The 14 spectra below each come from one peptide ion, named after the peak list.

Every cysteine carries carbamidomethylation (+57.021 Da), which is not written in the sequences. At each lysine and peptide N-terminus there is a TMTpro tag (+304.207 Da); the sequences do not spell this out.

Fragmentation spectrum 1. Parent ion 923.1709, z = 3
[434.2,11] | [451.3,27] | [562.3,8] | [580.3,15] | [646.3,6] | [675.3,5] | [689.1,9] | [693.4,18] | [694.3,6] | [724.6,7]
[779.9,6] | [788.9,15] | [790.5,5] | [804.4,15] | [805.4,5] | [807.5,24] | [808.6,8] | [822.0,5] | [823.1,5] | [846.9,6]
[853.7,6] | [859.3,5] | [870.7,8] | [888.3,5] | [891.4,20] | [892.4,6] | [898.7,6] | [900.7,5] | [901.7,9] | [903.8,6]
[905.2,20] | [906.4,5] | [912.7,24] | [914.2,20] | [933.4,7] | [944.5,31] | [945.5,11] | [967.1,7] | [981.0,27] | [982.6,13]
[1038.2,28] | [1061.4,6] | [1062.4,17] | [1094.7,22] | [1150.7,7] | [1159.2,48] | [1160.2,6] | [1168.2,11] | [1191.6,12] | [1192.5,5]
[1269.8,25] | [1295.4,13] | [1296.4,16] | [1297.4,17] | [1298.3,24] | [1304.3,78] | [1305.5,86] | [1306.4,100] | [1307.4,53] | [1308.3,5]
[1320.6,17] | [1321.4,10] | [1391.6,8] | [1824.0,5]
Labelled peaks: y1 +K (451.3), y2 +E (580.3), y3 +L (693.4), y4 +N (807.5), y5 +H (944.5), y6(2+) +K (689.1), y7(2+) +A (724.6), y8(2+) +E (788.9), y9(2+) +E (853.7), y11(2+) +EE (982.6), b1 +E (434.2), b4 +QLE (804.4), b5 +E (933.4), b6 +E (1062.4), b7 +E (1191.6), b8 +E (1320.6), b9 +A (1391.6), b10 +K (1824.0), b10(2+) (912.7), b11(2+) +H (981.0), b14(2+) +NLE (1159.2), y4-17 (790.5), y8-18(2+) (779.9), b12(2+) or y12-18(2+) (1038.2), b13(2+) or y13-18(2+) (1094.7), y3 13C (694.3), b4 13C (805.4), y4 13C (808.6), y5 13C (945.5), b7 13C (1192.5), b8 13C (1321.4)
Plausible peptides:
- EQLEEEEEAKHNLEK: high, 99%
Elemental formula: C101[13C]21H198N24[15N]6O41; Mass error: +1.9 ppm; From protein: Myosin-9 (MYH9, P35579)

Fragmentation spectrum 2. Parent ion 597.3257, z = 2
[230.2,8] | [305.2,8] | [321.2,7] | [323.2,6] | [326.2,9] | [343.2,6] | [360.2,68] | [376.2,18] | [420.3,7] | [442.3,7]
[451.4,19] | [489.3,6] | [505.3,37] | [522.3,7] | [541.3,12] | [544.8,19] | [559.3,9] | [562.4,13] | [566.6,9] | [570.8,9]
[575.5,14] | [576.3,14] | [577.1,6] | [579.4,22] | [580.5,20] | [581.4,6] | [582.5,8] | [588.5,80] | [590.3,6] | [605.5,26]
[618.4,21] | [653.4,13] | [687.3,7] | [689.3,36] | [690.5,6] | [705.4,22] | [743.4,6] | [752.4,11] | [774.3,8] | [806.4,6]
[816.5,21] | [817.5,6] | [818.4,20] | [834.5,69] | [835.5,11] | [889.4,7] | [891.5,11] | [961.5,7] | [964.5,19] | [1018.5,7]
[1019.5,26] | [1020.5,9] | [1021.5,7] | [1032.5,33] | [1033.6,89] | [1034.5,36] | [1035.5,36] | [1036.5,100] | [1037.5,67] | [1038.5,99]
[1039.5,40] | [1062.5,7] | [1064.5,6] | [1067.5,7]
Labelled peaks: y3 +GQR (360.2), y4 +E (489.3), y5 +S (576.3), y6 +L (689.3), y7 +E (818.4), b1 +A (376.2), b2 +E (505.3), b3 +L (618.4), b4 +S (705.4), b5 +E (834.5), b6 +G (891.5), b7 +Q (1019.5), y3-17 (343.2), b4-18 (687.3), b5-18 (816.5), a3 (590.3), a5 (806.4), precursor-18(2+) (588.5), y5 13C (577.1), y6 13C (690.5), b5-18 13C (817.5), b5 13C (835.5), b7 13C (1020.5)
Plausible peptides:
- AELSEGQR: high, 99%
Elemental formula: C43[13C]7H85N13[15N]2O18; Mass error: -0.3 ppm; From protein: Kinesin-like protein KIF7 (KIF7, Q2M1P5)

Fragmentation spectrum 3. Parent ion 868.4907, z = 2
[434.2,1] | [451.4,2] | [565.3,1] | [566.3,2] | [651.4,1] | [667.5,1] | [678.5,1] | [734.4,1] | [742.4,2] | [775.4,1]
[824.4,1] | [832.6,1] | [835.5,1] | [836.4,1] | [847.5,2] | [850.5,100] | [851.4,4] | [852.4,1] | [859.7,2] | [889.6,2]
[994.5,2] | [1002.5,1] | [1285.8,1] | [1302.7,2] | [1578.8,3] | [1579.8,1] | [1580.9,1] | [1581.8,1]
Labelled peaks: y1 +K (451.4), y3 +YQ (742.4), b3 +EWN (734.4), b4 +L (847.5), precursor-18(2+) (859.7)
Plausible peptides:
- EWNLFYQK: fairly high, 90%
Elemental formula: C71[13C]14H124N14[15N]4O20; Mass error: +4.5 ppm; From protein: ATP-dependent DNA helicase Q5 (RECQL5, O94762)

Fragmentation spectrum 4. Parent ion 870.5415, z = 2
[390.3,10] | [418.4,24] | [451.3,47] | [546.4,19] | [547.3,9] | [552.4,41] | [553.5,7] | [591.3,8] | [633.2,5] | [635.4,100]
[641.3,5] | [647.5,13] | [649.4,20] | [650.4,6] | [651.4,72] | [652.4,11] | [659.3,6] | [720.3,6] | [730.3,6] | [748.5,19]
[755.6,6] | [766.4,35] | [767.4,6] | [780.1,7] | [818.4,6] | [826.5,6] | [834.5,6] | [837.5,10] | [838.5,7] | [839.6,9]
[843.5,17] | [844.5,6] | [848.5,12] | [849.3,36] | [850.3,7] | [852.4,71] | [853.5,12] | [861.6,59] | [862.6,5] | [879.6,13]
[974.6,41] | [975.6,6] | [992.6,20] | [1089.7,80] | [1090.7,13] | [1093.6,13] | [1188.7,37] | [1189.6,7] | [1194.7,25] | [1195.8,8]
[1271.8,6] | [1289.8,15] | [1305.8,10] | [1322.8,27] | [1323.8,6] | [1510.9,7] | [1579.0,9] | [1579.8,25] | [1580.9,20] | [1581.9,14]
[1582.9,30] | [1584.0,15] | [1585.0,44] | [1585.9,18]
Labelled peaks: y1 +K (451.3), y2 +T (552.4), y3 +V (651.4), y4 +D (766.4), y5 +L (879.6), y6 +L (992.6), y7 +T (1093.6), y8 +T (1194.7), y9 +Q (1322.8), b1 +L (418.4), b2 +Q (546.4), b3 +T (647.5), b4 +T (748.5), b6 +LL (974.6), b7 +D (1089.7), b8 +V (1188.7), b9 +T (1289.8), y9-17 (1305.8), b4-18 (730.3), b5-18 (843.5), b9-18 (1271.8), a1 (390.3), a4 (720.3), b2 13C (547.3), y2 13C (553.5), y3 13C (652.4), y4 13C (767.4), b7 13C (1090.7), b8 13C (1189.6), y8 13C (1195.8), y9 13C (1323.8)
Plausible peptides:
- LQTTLLDVTK: high, 99%
Elemental formula: C66[13C]14H140N14[15N]4O23; Mass error: -0.3 ppm; From protein: Short-chain dehydrogenase/reductase family 9C member 7 (SDR9C7, Q8NEX9)

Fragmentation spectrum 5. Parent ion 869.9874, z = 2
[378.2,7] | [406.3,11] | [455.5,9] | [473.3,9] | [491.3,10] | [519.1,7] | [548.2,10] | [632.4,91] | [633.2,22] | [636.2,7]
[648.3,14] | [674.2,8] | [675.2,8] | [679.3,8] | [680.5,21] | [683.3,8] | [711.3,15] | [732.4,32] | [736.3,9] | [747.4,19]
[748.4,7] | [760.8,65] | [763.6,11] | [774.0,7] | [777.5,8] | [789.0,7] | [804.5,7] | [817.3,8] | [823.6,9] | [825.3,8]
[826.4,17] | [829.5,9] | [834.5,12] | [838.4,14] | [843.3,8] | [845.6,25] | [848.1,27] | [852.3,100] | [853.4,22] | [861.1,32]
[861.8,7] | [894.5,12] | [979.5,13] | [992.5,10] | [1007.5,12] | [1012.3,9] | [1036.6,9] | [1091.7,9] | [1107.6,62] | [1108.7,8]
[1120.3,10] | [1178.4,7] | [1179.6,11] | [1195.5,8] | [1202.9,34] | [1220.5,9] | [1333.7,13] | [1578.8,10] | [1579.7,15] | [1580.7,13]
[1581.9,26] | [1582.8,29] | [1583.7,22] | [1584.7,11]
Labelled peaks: y5 (632.4), y6 +D (747.4), y7 +F (894.5), y8 +L (1007.5), y11 +LNV (1333.7), b1 +T (406.3), b4 +LNV (732.4), b5 +L (845.6), b6 +F (992.5), b7 +D (1107.6), a1 (378.2), a2 (491.3), precursor-18(2+) (861.1), y5 13C (633.2), y6 13C (748.4), b7 13C (1108.7)
Plausible peptides:
- TLNVLFDSLQER: high, 99%
Elemental formula: C71[13C]7H128N18[15N]2O24; Mass error: +1.0 ppm; From protein: Kinesin-like protein KIF20B (KIF20B, Q96Q89)

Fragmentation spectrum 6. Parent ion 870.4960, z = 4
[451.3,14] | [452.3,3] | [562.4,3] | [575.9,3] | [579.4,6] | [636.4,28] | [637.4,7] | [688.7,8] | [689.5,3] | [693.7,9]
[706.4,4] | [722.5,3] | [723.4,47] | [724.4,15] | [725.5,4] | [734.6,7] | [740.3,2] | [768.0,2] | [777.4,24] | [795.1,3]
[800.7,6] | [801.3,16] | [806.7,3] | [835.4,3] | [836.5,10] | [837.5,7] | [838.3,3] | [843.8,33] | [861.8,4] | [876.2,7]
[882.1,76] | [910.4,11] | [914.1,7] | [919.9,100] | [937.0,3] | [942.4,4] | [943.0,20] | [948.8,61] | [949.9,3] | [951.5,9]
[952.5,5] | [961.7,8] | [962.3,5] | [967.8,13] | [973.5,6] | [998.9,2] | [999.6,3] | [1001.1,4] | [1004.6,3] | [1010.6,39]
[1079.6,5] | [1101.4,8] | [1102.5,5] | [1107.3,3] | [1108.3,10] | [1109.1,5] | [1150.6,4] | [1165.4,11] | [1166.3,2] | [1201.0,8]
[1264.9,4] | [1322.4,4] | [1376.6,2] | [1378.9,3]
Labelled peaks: y1 +K (451.3), y2 +Q (579.4), y3 +G (636.4), y4 +S (723.4), y5 +I (836.5), y6 +D (951.5), y7 +Q (1079.6), y8 +A (1150.6), b4(2+) (693.7), b13(2+) (1165.4), b13(3+) (777.4), b14(2+) +A (1201.0), b15(2+) +Q (1264.9), b15(3+) (843.8), b16(2+) +D (1322.4), b16(3+) (882.1), b17(2+) +I (1378.9), b19(3+) +SG (967.8), b20(3+) +Q (1010.6), y2-17 (562.4), y4-17 (706.4), b8(2+) or b17(3+) (919.9), b18(3+) or b9(2+) (948.8), y1 13C (452.3), y3 13C (637.4), y4 13C (724.4), y5 13C (837.5), y6 13C (952.5)
Plausible peptides:
- KSEKPLENGTGFQAQDISGQK: high, 99%
Elemental formula: C128[13C]28H256N32[15N]8O47; Mass error: -0.7 ppm; From protein: E3 SUMO-protein ligase RanBP2 (RANBP2, P49792)

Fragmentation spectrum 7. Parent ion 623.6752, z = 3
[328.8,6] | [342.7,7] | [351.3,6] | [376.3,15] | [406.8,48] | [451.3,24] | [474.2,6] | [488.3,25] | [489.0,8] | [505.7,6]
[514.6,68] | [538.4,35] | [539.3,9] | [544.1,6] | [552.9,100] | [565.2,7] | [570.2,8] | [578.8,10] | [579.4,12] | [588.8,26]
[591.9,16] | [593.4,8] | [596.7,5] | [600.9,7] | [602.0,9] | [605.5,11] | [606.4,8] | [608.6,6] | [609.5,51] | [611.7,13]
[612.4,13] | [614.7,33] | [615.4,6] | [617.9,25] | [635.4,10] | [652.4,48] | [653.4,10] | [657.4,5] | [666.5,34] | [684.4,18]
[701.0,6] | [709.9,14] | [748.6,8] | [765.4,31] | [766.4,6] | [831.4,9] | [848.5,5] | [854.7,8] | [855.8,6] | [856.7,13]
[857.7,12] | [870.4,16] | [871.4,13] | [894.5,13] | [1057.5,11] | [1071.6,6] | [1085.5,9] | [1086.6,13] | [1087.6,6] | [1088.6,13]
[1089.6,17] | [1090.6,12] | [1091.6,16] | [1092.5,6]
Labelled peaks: y1 +K (451.3), y2 +S (538.4), y3 +N (652.4), y4 +L (765.4), y5 +E (894.5), y6 +Y (1057.5), y7(2+) +Q (593.4), b4 (684.4), b4(2+) (342.7), b5(2+) +Q (406.8), b6(2+) +Y (488.3), b7(2+) +E (552.9), b8(2+) +L (609.5), b9(2+) +N (666.5), b10(2+) +S (709.9), y3-17 (635.4), b9-18(2+) (657.4), b10-18(2+) (701.0), precursor-18(3+) (617.9), y2 13C (539.3), y3 13C (653.4), y4 13C (766.4)
Plausible peptides:
- GQGHQYELNSK: high, 99%
Elemental formula: C69[13C]14H131N19[15N]4O25; Mass error: +0.0 ppm; From protein: E3 SUMO-protein ligase CBX4 (CBX4, O00257)

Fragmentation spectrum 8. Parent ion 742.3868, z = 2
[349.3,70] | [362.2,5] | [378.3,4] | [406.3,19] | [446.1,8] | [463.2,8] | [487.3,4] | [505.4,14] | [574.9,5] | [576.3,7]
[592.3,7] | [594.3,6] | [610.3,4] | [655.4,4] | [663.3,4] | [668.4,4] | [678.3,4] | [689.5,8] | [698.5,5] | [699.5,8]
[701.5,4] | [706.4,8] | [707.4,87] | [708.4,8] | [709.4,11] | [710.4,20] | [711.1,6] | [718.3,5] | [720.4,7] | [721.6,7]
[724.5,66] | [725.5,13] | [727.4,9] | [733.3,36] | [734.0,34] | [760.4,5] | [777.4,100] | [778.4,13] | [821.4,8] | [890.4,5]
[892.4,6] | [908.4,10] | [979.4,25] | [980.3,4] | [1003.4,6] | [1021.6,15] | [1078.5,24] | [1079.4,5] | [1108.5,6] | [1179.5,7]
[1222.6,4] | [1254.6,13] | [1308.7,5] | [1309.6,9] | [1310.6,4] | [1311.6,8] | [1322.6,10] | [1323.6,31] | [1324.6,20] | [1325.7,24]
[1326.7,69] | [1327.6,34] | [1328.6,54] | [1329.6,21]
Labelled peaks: y4 (463.2), y5 +L (576.3), y6 +S (663.3), y7 +N (777.4), y8 +D (892.4), y9 +S (979.4), y10 +V (1078.5), b1 +T (406.3), b2 +V (505.4), b3 +S (592.3), b4 +D (707.4), b5 +N (821.4), b6 +S (908.4), b7 +L (1021.6), b8 +S (1108.5), b9 +N (1222.6), b10 +S (1309.6), y4-17 (446.1), y7-17 (760.4), b2-18 (487.3), b4-18 (689.5), b6-18 (890.4), b7-18 (1003.4), a1 (378.3), precursor-18(2+) (733.3), b4 13C (708.4), y7 13C (778.4), y9 13C (980.3), y10 13C (1079.4), b10 13C (1310.6)
Plausible peptides:
- TVSDNSLSNSR: high, 99%
Elemental formula: C53[13C]7H103N17[15N]2O24; Mass error: -0.6 ppm; From protein: Formin-binding protein 1 (FNBP1, Q96RU3)

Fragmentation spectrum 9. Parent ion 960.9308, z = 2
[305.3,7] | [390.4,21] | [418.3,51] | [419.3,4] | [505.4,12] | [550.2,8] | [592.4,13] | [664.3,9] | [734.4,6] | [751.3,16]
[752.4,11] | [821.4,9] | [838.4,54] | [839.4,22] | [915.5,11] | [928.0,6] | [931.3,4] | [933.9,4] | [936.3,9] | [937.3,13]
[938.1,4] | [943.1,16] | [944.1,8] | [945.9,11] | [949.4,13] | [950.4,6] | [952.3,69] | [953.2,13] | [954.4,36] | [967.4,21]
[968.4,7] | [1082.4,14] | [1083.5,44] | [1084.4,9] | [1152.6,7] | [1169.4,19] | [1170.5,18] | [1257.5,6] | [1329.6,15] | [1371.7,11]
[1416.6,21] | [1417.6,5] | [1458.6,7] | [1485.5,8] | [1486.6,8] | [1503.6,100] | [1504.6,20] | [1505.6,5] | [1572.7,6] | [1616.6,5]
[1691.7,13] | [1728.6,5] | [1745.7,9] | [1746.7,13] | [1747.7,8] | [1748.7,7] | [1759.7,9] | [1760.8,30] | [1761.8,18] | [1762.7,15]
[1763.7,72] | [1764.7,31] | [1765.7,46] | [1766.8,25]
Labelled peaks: y5 (550.2), y6 +N (664.3), y7 +S (751.3), y8 +S (838.4), y9 +E (967.4), y10 +D (1082.4), y11 +S (1169.4), y12 +C (1329.6), y13 +S (1416.6), y14 +S (1503.6), b1 +I (418.3), b2 +S (505.4), b3 +S (592.4), b5 +CS (839.4), b6 +D (954.4), b7 +E (1083.5), b9 +SS (1257.5), b10 +N (1371.7), b11 +S (1458.6), b12 +N (1572.7), b14 +SS (1746.7), y9-18 (949.4), y14-18 (1485.5), y14-17 (1486.6), b5-18 (821.4), b6-18 (936.3), b8-18 (1152.6), b14-18 (1728.6), a1 (390.4), precursor-18(2+) (952.3), b1 13C (419.3), y9 13C (968.4), b7 13C (1084.4), y13 13C (1417.6), y14 13C (1504.6), b14 13C (1747.7)
Plausible peptides:
- ISSCSDESSNSNSSR: high, 99%
Elemental formula: C66[13C]7H122N22[15N]2O34S; Mass error: +1.0 ppm; From protein: Ankyrin repeat domain-containing protein 17 (ANKRD17, O75179)

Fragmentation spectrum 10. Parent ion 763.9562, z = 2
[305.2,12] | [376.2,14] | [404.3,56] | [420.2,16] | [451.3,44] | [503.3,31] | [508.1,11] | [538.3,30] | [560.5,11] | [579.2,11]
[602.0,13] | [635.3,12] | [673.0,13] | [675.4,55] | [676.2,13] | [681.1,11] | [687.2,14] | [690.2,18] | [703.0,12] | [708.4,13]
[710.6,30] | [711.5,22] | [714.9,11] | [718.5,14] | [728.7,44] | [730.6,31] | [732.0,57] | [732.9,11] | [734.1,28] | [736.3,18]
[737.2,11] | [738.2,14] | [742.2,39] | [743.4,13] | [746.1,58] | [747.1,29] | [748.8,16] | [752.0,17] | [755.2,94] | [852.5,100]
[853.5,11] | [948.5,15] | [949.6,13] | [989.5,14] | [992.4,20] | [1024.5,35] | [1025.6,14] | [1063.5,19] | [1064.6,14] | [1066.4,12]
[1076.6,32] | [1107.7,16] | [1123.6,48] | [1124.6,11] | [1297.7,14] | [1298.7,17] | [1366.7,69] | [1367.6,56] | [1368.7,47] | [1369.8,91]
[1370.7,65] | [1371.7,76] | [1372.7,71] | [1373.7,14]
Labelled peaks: y1 +K (451.3), y2 +S (538.3), y6 (852.5), y8 +GD (1024.5), y9 +V (1123.6), b1 +V (404.3), b2 +V (503.3), b3 +G (560.5), b4 +D (675.4), b8 (989.5), b9 +S (1076.6), a1 (376.2), precursor-18(2+) (755.2), b4 13C (676.2), y6 13C (853.5), y8 13C (1025.6), y9 13C (1124.6)
Plausible peptides:
- VVGDGGSISK: high, 99%
Elemental formula: C54[13C]14H117N13[15N]4O21; Mass error: +1.1 ppm; From protein: Tubulin epsilon chain (TUBE1, Q9UJT0)

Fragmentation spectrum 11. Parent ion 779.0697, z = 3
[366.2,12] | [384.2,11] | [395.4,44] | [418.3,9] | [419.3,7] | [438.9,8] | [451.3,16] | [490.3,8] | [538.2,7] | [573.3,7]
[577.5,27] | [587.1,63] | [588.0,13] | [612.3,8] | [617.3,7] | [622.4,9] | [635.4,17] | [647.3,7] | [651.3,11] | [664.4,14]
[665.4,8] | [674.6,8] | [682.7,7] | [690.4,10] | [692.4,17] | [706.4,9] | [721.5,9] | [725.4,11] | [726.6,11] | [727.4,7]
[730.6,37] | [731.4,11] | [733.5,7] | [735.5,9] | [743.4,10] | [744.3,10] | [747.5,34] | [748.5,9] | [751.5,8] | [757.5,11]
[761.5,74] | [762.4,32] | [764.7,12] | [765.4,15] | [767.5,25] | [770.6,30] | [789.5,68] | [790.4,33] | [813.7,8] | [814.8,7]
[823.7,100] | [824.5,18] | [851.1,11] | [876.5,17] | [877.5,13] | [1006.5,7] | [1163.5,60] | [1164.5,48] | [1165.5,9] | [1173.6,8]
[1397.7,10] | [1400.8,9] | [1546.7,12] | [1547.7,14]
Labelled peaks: y1 +K (451.3), y3 +PS (635.4), y4 +G (692.4), y5 +P (789.5), y5(2+) (395.4), y6 +S (876.5), y6(2+) (438.9), y9(2+) +PQA (587.1), y10(2+) +A (622.4), b4 (664.4), b5 +P (761.5), b9 (1163.5), b12(2+) +PQA (730.6), b13 +S (1546.7), b15(2+) +PG (851.1), y3-18 (617.3), b4-17 (647.3), b5-18 (743.4), b9-18(2+) (573.3), b12-18(2+) (721.5), b4 13C (665.4), b5 13C (762.4), y5 13C (790.4), b9 13C (1164.5), b13 13C (1547.7)
Plausible peptides:
- SQGSPEDSAPQASPGPSK: high, 99%
Elemental formula: C86[13C]14H161N23[15N]4O36; Mass error: -3.2 ppm; From protein: GEM-interacting protein (GMIP, Q9P107)

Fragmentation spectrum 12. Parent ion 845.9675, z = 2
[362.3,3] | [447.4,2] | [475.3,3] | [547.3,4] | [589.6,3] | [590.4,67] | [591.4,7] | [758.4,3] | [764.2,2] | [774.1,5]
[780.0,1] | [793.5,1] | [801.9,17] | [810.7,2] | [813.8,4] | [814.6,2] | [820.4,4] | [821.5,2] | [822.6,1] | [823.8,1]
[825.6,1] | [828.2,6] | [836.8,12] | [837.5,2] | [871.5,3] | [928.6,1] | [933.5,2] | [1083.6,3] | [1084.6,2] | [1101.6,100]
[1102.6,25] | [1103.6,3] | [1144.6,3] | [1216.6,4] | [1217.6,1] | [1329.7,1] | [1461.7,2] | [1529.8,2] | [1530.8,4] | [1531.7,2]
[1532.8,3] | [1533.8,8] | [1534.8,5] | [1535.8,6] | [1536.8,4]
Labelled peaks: y5 (547.3), y8 +GSE (820.4), y9 +L (933.5), y11 +PA (1101.6), y12 +D (1216.6), b1 +G (362.3), b2 +L (475.3), b3 +D (590.4), b5 +PA (758.4), b6 +L (871.5), b7 +G (928.6), b9 +SE (1144.6), y11-18 (1083.6), a2 (447.4), precursor-18(2+) (836.8), b3 13C (591.4), y8 13C (821.5), y11 13C (1102.6), y12 13C (1217.6)
Plausible peptides:
- GLDPALGSETLASR: high, 99%
Elemental formula: C66[13C]7H124N18[15N]2O25; Mass error: -1.0 ppm; From protein: Small kinetochore-associated protein (KNSTRN, Q9Y448)

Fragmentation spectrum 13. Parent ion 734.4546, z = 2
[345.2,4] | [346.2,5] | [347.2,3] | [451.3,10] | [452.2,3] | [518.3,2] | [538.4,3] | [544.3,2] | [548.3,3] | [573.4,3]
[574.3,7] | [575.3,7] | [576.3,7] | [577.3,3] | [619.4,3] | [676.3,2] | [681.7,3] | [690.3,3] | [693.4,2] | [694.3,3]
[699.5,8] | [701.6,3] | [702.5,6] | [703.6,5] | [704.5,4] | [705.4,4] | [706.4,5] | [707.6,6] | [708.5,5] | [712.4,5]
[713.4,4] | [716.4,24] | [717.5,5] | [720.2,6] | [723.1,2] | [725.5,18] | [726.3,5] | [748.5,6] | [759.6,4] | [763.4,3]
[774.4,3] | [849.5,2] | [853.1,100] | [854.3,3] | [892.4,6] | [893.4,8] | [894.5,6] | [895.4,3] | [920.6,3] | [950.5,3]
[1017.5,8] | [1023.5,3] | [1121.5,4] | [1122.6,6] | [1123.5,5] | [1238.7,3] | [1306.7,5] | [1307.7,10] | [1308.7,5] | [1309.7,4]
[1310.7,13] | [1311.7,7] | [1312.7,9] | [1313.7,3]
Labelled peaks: y1 +K (451.3), y2 +S (538.4), y4 +PI (748.5), y5 +T (849.5), y6 +T (950.5), b2 +NV (518.3), b3 +T (619.4), b4 +T (720.2), b7 +PIS (1017.5), precursor-18(2+) (725.5), y1 13C (452.2)
Plausible peptides:
- NVTTPISK: fairly high, 90%
Elemental formula: C53[13C]14H116N12[15N]4O19; Mass error: -0.5 ppm; From protein: Abnormal spindle-like microcephaly-associated protein (ASPM, Q8IZT6)

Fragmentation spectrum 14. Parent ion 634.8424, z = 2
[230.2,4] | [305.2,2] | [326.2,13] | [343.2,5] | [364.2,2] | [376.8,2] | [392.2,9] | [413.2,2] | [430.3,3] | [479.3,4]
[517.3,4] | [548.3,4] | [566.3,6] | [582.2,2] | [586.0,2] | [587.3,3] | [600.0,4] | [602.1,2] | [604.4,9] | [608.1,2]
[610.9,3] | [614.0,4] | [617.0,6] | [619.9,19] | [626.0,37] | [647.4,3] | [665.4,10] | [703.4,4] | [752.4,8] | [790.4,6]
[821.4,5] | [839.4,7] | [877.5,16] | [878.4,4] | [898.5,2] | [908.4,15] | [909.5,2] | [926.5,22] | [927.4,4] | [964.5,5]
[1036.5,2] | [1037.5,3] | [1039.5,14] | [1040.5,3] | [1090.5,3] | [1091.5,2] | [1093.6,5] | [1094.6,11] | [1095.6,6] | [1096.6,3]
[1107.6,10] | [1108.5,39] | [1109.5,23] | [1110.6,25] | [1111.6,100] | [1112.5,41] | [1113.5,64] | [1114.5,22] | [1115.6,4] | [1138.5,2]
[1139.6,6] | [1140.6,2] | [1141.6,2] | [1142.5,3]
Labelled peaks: y3 +PAR (343.2), y4 +S (430.3), y5 +S (517.3), y6 +S (604.4), y7 +V (703.4), y8 +S (790.4), y9 +S (877.5), b1 +S (392.2), b2 +S (479.3), b3 +S (566.3), b4 +V (665.4), b5 +S (752.4), b6 +S (839.4), b7 +S (926.5), b9 +PA (1094.6), y3-17 (326.2), y6-17 (587.3), b3-18 (548.3), b4-18 (647.4), b6-18 (821.4), b7-18 (908.4), a1 (364.2), a7 (898.5), precursor-18(2+) (626.0), y9 13C (878.4), b7-18 13C (909.5), b7 13C (927.4), b9 13C (1095.6)
Plausible peptides:
- SSSVSSSPAR: high, 99%
Elemental formula: C45[13C]7H90N14[15N]2O20; Mass error: +0.8 ppm; From protein: Dachshund homolog 1 (DACH1, Q9UI36)

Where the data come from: The sample was taken from Homo sapiens. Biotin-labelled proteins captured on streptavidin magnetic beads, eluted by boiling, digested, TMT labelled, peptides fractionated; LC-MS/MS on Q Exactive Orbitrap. The enzyme used for digestion was trypsin. Data were collected with CID fragmentation on Q Exactive HF. Low-resolution MS/MS; allow 0.5 m/z on fragment masses.